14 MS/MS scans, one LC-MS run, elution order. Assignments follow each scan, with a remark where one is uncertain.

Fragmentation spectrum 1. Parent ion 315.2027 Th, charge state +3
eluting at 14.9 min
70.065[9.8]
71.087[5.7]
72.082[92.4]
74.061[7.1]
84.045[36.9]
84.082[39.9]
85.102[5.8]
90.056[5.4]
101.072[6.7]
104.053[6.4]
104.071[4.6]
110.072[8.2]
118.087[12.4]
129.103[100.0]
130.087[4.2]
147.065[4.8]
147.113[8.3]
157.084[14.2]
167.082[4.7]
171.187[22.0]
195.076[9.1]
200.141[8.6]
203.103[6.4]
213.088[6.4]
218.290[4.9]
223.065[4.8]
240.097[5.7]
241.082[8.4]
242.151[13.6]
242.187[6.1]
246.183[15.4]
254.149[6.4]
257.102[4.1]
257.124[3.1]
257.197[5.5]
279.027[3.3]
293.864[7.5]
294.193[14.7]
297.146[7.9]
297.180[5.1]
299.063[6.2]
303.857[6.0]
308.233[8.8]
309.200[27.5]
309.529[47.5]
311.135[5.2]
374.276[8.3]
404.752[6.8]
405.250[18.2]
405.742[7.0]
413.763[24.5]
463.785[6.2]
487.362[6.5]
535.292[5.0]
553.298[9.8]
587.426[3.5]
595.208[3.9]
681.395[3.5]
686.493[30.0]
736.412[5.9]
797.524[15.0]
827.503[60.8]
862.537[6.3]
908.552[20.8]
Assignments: 118.087: y1 +V, 246.183: y2 +K, 374.276: y3 +K, 487.362: y4 +L, 308.233: y5++ +K, 686.493: y6 +A, 413.763: b7++, 797.524: y7-H2O, 240.097: b2-H2O, 241.082: b2-NH3, 311.135: b3-H2O, 553.298: b5-NH3, 681.395: b6-NH3, 405.250: b7-NH3++, 101.072: a1, 309.200: precursor-H2O+++, 309.529: precursor-NH3+++, 72.082: V immonium, 84.045: E-H2O immonium, 84.082: K-NH3 immonium
Peptide: QEAKLKKV
Estimated confidence: very strong, 99%

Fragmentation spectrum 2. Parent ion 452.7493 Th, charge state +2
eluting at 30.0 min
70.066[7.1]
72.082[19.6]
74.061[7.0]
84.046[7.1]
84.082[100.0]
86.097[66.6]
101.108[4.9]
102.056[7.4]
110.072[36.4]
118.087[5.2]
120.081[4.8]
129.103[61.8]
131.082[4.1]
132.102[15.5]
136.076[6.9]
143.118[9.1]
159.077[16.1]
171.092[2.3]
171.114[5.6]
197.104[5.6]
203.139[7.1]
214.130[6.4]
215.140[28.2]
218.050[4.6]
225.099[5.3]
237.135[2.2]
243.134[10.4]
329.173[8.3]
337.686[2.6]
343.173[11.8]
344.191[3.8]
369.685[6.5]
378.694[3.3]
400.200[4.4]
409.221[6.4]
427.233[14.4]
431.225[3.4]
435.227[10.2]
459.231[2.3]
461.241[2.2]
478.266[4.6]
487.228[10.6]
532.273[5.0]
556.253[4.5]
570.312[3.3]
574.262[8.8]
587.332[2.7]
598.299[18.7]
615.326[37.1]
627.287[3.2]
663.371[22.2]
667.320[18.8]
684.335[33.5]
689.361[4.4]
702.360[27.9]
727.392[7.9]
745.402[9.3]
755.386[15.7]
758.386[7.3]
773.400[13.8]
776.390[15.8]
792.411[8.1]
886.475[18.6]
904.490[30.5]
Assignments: 132.102: y1 +L, 203.139: y2 +A, 427.233: y4 +HS, 689.361: y6 +YV, 776.390: y7 +S, 478.266: b4, 615.326: b5 +H, 702.360: b6 +S, 773.400: b7 +A, 409.221: y4-H2O, 758.386: y7-H2O, 461.241: b4-NH3, 598.299: b5-NH3, 684.335: b6-H2O, 343.173: b6-NH3++, 755.386: b7-H2O, 378.694: b7-NH3++, 101.108: a1, 587.332: a5, 745.402: a7, 904.490: precursor, 131.082: internal-SA-CO, 159.077: internal-SA, 197.104: internal-HS-CO, 225.099: internal-HS, 237.135: internal-VH, 400.200: internal-YVH, 487.228: internal-SYVH, 72.082: V immonium, 84.082: K-NH3 immonium, 86.097: L/I immonium, 110.072: H immonium, 136.076: Y immonium
Peptide: KSYVHSAL
Estimated confidence: strong, 95%

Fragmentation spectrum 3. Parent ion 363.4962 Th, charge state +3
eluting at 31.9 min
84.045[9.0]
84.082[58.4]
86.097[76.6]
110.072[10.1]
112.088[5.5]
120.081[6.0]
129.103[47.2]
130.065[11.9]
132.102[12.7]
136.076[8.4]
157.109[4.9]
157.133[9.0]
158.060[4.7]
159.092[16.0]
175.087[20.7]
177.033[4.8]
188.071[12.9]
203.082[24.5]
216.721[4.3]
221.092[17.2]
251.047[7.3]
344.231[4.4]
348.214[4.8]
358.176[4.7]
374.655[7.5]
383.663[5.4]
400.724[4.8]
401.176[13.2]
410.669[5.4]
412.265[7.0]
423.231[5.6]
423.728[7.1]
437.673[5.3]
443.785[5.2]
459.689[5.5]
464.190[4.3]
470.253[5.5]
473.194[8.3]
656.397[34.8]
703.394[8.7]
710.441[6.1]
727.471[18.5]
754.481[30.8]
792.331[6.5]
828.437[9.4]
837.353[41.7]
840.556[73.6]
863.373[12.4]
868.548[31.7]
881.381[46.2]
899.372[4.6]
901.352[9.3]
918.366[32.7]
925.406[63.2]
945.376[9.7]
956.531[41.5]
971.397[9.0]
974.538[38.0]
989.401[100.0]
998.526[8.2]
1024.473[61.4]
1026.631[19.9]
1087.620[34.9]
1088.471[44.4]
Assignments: -
Peptide: no peptide assigned

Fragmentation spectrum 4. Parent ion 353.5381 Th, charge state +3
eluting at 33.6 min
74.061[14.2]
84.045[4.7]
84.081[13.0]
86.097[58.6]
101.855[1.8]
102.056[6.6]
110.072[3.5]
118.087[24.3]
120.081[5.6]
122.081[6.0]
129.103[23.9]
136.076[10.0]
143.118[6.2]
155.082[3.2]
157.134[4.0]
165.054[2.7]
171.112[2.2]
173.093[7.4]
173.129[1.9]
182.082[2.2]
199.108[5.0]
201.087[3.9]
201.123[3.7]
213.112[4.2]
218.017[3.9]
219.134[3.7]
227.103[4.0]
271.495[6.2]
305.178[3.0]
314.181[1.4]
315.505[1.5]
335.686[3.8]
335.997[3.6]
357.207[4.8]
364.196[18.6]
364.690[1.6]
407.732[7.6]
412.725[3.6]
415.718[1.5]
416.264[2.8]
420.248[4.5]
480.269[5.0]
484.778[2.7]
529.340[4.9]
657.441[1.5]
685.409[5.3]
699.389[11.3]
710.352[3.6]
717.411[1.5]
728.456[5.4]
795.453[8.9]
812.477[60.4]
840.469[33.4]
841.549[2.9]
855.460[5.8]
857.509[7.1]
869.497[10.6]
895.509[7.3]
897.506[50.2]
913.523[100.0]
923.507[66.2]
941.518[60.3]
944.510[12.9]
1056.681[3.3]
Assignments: 118.087: y1 +V, 219.134: y2 +T, 480.269: y8++, 335.686: b5++, 364.196: b6++ +G, 840.469: b7 +I, 941.518: b8 +T, 812.477: y7-H2O, 710.352: b6-NH3, 923.507: b8-H2O, 201.123: a2, 913.523: a8, 143.118: internal-GI-CO, 171.112: internal-GI, 74.061: T immonium, 84.045: E-H2O immonium, 86.097: L/I immonium, 102.056: E immonium
Peptide: VERERGITV
Estimated confidence: strong, 90%

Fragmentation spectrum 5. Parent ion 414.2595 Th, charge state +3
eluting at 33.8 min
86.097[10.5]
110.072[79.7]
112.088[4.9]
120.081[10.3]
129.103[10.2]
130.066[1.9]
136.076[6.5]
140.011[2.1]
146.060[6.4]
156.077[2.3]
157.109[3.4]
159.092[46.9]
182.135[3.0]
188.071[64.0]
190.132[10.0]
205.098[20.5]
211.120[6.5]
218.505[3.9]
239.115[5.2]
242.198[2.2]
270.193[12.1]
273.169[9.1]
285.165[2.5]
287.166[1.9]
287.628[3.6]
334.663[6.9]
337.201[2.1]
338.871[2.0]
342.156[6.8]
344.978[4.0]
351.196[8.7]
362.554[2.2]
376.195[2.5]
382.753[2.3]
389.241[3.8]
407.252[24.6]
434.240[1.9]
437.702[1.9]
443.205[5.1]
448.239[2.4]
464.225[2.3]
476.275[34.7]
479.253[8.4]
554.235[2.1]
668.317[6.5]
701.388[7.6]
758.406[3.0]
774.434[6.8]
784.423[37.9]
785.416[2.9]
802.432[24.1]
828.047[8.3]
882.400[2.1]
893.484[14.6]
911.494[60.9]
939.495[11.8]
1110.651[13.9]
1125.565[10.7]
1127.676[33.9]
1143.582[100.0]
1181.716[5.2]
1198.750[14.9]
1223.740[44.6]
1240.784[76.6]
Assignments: -
Peptide: unassigned

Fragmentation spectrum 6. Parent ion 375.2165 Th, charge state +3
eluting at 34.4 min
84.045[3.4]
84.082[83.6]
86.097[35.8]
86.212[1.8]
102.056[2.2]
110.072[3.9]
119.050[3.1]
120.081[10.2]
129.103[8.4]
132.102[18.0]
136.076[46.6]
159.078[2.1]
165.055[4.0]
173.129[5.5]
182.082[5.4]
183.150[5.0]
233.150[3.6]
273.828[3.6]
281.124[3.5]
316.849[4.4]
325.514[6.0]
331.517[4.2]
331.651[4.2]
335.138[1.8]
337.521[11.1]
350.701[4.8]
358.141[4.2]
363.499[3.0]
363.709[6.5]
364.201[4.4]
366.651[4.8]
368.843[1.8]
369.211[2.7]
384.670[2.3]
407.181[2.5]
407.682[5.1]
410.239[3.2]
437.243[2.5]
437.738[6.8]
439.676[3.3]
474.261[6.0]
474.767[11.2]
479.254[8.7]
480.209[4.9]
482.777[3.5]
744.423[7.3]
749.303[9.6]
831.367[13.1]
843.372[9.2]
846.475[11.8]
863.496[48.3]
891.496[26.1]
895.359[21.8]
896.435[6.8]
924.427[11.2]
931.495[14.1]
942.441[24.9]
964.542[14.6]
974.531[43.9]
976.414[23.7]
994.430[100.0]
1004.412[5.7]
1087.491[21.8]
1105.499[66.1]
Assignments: -
Peptide: no peptide assigned

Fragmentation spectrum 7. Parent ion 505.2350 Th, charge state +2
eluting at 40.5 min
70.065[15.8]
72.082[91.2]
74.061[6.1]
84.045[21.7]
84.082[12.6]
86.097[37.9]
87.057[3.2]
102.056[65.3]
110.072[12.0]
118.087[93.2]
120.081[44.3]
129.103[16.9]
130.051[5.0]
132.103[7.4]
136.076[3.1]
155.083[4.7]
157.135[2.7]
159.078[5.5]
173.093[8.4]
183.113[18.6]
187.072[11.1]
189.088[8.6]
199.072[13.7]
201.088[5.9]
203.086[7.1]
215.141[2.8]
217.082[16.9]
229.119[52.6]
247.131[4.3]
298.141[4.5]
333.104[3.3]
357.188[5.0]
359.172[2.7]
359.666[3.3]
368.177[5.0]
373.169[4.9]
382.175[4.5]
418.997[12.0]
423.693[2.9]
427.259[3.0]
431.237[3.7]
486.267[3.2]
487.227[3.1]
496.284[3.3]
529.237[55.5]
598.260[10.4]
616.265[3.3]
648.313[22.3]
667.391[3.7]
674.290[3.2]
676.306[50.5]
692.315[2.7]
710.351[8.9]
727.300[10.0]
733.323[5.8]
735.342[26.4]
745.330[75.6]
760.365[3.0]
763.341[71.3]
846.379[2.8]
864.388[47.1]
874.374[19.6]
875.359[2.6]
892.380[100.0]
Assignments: 118.087: y1 +V, 247.131: y2 +E, 201.088: b2 +AE, 357.188: b3 +R, 529.237: b5 +GD, 676.306: b6 +F, 763.341: b7 +S, 382.175: b7++, 892.380: b8 +E, 229.119: y2-H2O, 745.330: b7-H2O, 373.169: b7-H2O++, 874.374: b8-H2O, 875.359: b8-NH3, 173.093: a2, 648.313: a6, 735.342: a7, 864.388: a8, 189.088: internal-SE-CO, 199.072: internal-SE-H2O, 217.082: internal-SE, 72.082: V immonium, 84.045: E-H2O immonium, 102.056: E immonium, 120.081: F immonium
Peptide: AERGDFSEV
Estimated confidence: strong, 95%

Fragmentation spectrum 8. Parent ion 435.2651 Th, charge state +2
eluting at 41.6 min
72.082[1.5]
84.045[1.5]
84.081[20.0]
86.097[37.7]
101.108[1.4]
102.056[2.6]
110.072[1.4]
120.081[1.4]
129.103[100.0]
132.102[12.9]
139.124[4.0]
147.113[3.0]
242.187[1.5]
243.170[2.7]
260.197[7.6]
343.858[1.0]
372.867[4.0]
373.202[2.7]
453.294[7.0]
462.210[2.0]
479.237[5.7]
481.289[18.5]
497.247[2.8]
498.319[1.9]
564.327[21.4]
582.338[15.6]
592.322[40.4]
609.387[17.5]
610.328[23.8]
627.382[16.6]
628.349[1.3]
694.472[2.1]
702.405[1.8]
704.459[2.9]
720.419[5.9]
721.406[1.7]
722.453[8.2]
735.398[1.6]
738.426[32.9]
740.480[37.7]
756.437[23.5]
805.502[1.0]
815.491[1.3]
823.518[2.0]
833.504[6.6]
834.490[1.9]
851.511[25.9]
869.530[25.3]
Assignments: 132.102: y1 +I, 260.197: y2 +K, 740.480: y7, 497.247: b5, 610.328: b6 +L, 738.426: b7 +K, 242.187: y2-H2O, 243.170: y2-NH3, 479.237: b5-H2O, 592.322: b6-H2O, 720.419: b7-H2O, 721.406: b7-NH3, 102.056: a1, 582.338: a6, 481.289: internal-PRGGL, 609.387: internal-PRGGLK, 84.045: E-H2O immonium, 84.081: K-NH3 immonium, 86.097: L/I immonium, 101.108: K immonium
Peptide: EPRGGLKI
Estimated confidence: strong, 85%

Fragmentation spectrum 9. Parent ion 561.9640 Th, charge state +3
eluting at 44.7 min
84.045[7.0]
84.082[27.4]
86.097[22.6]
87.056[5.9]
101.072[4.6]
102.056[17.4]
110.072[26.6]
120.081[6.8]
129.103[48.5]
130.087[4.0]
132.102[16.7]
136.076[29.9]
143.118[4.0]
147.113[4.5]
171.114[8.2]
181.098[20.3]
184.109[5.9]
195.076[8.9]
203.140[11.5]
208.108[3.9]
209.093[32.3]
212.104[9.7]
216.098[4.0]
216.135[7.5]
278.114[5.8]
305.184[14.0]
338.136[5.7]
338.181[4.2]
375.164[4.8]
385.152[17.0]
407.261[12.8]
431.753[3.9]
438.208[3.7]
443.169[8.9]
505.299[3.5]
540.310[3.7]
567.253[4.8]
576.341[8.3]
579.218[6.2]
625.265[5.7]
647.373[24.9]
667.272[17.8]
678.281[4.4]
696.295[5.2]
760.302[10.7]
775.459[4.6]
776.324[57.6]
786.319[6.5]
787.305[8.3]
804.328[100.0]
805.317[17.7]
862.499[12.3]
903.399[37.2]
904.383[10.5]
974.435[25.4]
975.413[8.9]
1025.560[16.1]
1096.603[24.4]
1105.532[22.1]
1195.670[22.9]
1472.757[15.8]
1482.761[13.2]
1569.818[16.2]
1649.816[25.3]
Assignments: 147.113: y1 +K, 305.184: y3 +TG, 505.299: y5 +TV, 576.341: y6 +A, 647.373: y7 +A, 775.459: y8 +K, 862.499: y9 +S, 431.753: y9++, 1025.560: y10 +Y, 1096.603: y11 +A, 1195.670: y12 +V, 1472.757: y15 +GGY, 1569.818: y16 +P, 212.104: b2 +NP, 129.103: y1-H2O, 130.087: y1-NH3, 195.076: b2-NH3, 87.056: a1, 184.109: a2, 278.114: internal-GGY, 375.164: internal-PGGY, 84.082: K-NH3 immonium, 136.076: Y immonium
Peptide: NPGGYVAYSKAATVTGK
Estimated confidence: very strong, 99%

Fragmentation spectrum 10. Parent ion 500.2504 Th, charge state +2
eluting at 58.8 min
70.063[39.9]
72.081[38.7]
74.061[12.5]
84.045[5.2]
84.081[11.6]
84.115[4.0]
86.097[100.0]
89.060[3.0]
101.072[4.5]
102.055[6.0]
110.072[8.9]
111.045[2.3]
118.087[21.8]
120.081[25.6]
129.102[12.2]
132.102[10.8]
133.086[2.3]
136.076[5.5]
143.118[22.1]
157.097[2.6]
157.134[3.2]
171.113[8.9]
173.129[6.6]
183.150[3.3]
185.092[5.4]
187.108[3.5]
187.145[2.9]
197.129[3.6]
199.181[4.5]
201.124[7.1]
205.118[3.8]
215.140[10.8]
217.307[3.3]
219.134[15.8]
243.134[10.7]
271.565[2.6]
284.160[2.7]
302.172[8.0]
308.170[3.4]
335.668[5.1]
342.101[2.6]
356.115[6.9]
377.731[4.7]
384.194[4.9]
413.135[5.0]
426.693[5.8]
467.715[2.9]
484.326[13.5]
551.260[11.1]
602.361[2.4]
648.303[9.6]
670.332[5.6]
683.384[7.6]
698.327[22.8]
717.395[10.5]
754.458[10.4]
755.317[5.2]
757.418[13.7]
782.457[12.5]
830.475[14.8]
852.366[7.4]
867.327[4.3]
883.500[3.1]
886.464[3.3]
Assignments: 118.087: y1 +V, 205.118: y2 +S, 302.172: y3 +P, 171.113: b2 +GL, 308.170: b3 +H, 551.260: b5 +QD, 698.327: b6 +F, 187.108: y2-H2O, 284.160: y3-H2O, 143.118: a2, 670.332: a6, 157.097: internal-PS-CO, 185.092: internal-PS, 72.081: V immonium, 84.045: Q-NH3 immonium, 86.097: L/I immonium, 101.072: Q immonium, 110.072: H immonium, 120.081: F immonium
Peptide: GLHQDFPSV
Estimated confidence: strong, 90%
Likely also present: GLIDRQVTV (2+), giving 219.134: y2, 602.361: y5, 683.384: b6, 717.395: y6, 782.457: b7, 830.475: y7, 883.500: b8

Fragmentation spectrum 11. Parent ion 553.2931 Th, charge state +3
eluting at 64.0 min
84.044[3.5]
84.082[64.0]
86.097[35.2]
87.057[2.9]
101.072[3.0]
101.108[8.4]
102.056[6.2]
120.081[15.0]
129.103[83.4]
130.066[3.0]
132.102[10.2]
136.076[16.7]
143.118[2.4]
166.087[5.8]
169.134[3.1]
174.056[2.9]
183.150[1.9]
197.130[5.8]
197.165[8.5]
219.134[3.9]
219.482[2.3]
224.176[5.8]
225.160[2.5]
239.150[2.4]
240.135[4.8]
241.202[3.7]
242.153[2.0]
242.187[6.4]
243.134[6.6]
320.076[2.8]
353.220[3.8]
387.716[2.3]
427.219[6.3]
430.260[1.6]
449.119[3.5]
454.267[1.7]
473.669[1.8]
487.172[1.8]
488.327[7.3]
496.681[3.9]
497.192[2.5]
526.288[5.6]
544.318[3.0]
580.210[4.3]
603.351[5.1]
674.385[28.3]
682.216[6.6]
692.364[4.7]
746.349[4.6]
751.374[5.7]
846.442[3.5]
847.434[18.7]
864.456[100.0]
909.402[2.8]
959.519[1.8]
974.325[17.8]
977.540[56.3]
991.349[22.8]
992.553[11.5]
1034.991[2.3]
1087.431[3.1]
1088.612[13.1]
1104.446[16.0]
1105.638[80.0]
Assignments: -
Peptide: unidentified

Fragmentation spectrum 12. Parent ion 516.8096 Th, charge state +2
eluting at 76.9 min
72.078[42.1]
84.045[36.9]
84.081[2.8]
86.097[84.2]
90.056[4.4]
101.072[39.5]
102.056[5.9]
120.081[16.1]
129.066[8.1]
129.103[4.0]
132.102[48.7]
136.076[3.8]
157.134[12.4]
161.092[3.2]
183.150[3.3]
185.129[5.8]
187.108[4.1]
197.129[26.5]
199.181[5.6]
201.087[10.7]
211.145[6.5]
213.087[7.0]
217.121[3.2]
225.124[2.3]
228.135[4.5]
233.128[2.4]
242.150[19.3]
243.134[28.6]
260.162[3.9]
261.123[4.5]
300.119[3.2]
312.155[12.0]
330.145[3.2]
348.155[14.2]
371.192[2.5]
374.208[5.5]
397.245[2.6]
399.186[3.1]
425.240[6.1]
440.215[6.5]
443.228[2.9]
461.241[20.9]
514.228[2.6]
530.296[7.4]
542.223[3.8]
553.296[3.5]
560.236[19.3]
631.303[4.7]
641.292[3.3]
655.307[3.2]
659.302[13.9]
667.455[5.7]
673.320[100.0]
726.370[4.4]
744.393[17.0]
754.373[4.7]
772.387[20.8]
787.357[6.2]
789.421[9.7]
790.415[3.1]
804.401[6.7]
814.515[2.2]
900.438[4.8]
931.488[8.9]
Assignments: -
Peptide: unassigned

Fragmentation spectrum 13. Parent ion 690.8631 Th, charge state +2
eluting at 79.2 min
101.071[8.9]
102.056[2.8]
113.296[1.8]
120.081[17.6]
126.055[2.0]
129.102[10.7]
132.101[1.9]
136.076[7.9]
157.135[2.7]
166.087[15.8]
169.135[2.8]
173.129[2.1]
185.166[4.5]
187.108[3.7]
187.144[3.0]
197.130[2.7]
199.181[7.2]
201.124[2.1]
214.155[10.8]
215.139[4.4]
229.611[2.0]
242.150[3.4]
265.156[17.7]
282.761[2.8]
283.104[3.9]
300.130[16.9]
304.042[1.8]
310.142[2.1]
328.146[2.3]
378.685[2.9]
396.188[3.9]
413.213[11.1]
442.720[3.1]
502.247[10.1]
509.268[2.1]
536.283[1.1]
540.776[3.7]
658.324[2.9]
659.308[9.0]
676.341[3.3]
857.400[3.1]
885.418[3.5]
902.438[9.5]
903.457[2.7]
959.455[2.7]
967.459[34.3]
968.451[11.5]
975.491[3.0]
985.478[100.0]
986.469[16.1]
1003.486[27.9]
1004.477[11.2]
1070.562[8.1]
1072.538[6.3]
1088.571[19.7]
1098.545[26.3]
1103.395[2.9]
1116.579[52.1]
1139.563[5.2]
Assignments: 166.087: y1 +F, 265.156: y2 +V, 1139.563: y9, 242.150: b2 +QI, 676.341: b5 +YRD, 902.438: b7 +PE, 1003.486: b8 +T, 502.247: b8++, 1116.579: b9 +L, 658.324: b5-H2O, 659.308: b5-NH3, 378.685: b6-NH3++, 885.418: b7-NH3, 442.720: b7-H2O++, 985.478: b8-H2O, 986.469: b8-NH3, 101.071: a1, 214.155: a2, 975.491: a8, 1088.571: a9, 187.144: internal-TL-CO, 197.130: internal-TL-H2O, 215.139: internal-TL, 102.056: E immonium, 120.081: F immonium, 136.076: Y immonium
Peptide: QIYRDPETLVF
Estimated confidence: strong, 95%

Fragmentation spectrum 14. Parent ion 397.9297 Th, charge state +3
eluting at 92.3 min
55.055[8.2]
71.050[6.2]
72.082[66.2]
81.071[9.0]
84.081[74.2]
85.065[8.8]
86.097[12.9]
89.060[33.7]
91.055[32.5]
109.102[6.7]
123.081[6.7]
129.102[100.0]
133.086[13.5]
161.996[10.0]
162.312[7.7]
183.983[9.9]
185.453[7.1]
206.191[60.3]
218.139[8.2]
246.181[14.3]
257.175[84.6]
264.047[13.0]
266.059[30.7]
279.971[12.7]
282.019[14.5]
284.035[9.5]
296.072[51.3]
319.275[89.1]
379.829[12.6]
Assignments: -
Peptide: unidentified

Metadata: Source species: Homo sapiens. Recorded for this sample: extract: MHC class I immunoprecipitated peptides. Data were acquired on peptides that had not been treated with a protease. Instrument | orbitrap.